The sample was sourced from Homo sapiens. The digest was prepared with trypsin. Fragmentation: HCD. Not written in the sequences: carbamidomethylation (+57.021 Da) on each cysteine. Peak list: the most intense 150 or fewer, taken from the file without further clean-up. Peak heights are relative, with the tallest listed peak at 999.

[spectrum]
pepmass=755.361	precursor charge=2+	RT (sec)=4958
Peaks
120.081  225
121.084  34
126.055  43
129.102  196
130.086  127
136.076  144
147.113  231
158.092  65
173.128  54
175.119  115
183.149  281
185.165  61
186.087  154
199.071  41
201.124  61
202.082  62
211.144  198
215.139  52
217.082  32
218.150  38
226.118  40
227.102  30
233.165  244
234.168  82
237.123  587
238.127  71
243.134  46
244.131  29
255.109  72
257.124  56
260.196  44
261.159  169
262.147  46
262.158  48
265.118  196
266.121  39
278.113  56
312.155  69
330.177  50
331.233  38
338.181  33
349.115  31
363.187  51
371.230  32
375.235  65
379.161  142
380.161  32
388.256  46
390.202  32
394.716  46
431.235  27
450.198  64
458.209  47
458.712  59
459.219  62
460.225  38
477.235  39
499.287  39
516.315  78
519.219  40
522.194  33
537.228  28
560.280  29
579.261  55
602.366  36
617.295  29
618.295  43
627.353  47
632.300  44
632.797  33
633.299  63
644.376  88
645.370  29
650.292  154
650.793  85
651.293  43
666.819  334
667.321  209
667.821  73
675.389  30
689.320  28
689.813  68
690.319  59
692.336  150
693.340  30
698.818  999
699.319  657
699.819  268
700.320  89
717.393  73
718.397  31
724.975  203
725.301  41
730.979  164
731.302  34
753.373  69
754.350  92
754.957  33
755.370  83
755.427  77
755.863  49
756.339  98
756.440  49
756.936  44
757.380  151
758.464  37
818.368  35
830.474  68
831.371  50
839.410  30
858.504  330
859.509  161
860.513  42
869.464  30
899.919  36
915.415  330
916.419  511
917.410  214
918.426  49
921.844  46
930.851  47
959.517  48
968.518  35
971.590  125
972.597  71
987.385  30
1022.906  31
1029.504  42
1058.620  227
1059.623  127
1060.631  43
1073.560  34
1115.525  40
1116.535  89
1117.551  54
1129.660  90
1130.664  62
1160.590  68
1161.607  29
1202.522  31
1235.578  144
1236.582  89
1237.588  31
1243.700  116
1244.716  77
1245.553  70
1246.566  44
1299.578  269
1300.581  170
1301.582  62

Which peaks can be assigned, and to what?
m/z 147.113: y(1)
m/z 363.187: y(3)
m/z 579.261: y(5)
m/z 839.410: y(7)
m/z 1202.522: y(10)
m/z 1299.578: y(11)
m/z 650.292: y(11)^2
m/z 698.818: y(12)^2
m/z 211.144: b(2)
m/z 818.368: b(7)
m/z 129.102: y(1)-H2O
m/z 130.086: y(1)-NH3
m/z 244.131: y(2)-H2O
m/z 1235.578: y(11)-CH4SO
m/z 618.295: y(11)-CH4SO^2
m/z 666.819: y(12)-CH4SO^2
m/z 689.813: y(12)-H2O^2
m/z 183.149: a(2)
m/z 477.235: FLSE internal
m/z 120.081: immonium F
m/z 121.084: immonium F M+1
m/z 650.793: y(11)^2 M+1
m/z 651.293: y(11)^2 M+2
m/z 667.321: y(12)-CH4SO^2 M+1
m/z 667.821: y(12)-CH4SO^2 M+2
m/z 690.319: y(12)-H2O^2 M+1
m/z 699.319: y(12)^2 M+1
m/z 699.819: y(12)^2 M+2
m/z 700.320: y(12)^2 M+3
m/z 1236.582: y(11)-CH4SO M+1
m/z 1237.588: y(11)-CH4SO M+2
m/z 1300.581: y(11) M+1
m/z 1301.582: y(11) M+2

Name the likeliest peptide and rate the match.
IPPSEM(+15.99)FLSETDK
Posterior probability: 0.99
Another precursor seems to contribute: TYNASITLQQQLK [z=2] - y(2) 260.196, b(2) 265.118, b(3) 379.161, y(3) 388.256, b(4) 450.198, y(4) 516.315, b(5) 537.228, y(5) 644.376, y(7) 858.504, y(8) 971.590, y(9) 1058.620, y(10) 1129.660, y(11) 1243.700